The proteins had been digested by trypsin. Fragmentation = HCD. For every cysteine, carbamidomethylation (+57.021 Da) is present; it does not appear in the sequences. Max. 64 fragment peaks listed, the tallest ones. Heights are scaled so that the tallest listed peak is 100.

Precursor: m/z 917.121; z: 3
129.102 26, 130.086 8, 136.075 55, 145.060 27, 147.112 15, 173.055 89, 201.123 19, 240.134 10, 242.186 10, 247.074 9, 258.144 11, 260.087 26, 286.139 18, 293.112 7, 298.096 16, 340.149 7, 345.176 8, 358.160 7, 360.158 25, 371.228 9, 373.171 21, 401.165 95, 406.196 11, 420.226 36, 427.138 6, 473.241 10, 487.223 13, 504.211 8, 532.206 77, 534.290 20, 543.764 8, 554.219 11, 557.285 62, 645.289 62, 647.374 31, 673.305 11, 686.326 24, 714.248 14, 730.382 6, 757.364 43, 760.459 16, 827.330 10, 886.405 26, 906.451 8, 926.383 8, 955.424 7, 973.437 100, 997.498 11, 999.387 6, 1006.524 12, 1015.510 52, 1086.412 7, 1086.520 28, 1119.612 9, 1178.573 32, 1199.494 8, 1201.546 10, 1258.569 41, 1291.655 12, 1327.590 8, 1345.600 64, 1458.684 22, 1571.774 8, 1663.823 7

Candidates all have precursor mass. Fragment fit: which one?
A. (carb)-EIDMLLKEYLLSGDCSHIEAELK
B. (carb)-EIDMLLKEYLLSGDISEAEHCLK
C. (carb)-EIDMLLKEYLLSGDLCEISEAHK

B: (carb)-EIDMLLKEYLLSGDISEAEHCLK. b and y ions matched: 18 for A, 25 for B and 20 for C.

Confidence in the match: very high
Fragment matches:
- 147.112: y1
- 420.226: y3
- 557.285: y4
- 686.326: y5
- 757.364: y6
- 886.405: y7
- 973.437: y8
- 487.223: y8 2+
- 1086.520: y9
- 543.764: y9 2+
- 1201.546: y10
- 1258.569: y11
- 1345.600: y12
- 673.305: y12 2+
- 1458.684: y13
- 1571.774: y14
- 173.055: b1
- 286.139: b2
- 401.165: b3
- 532.206: b4
- 645.289: b5
- 1015.510: b8
- 1178.573: b9
- 1291.655: b10
- 1663.823: b14
- 129.102: y1-H2O
- 130.086: y1-NH3
- 242.186: y2-H2O
- 955.424: y8-H2O
- 1327.590: y12-H2O
- 997.498: b8-H2O
- 145.060: a1
- 258.144: a2
- 373.171: a3
- 504.211: a4
- 201.123: internal-LS
- 247.074: internal-DM
- 260.087: internal-SGD
- 293.112: internal-EY
- 298.096: internal-HC
- 360.158: internal-IDM
- 371.228: internal-LKE
- 406.196: internal-EYL
- 427.138: internal-EHC
- 473.241: internal-IDML
- 534.290: internal-LKEY
- 136.075: imm Y